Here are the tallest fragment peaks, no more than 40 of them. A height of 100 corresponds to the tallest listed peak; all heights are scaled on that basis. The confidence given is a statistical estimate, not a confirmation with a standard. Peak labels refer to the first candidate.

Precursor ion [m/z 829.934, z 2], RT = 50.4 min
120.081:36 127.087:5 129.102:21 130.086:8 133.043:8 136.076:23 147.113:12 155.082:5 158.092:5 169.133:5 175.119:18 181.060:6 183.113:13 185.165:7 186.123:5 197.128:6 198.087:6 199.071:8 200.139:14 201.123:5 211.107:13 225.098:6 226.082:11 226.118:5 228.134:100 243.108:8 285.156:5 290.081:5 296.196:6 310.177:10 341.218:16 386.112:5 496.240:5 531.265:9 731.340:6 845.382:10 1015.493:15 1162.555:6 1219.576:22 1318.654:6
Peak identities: {"F immonium": 120.08, "y1-NH3+": 158.09, "y1+": 175.12, "a2+": 200.14, "b2-NH3+": 211.11, "b2+": 228.13, "int(NQ)": 243.11, "int(GIN)": 285.16, "b3+": 341.22, "y4+": 531.27, "y6+": 731.34, "y7+": 845.38, "y9+": 1015.49, "y10+": 1162.56, "y11+": 1219.58, "y12+": 1318.65}
Proposed peptides:
1. LNLVGFGINAENNQR 0.99
Modifications: none
Intensity explained: 60%
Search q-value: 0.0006
Specificity: one end was not made by the enzyme

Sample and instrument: The peptides result from digestion with trypsin. Acquired with HCD fragmentation.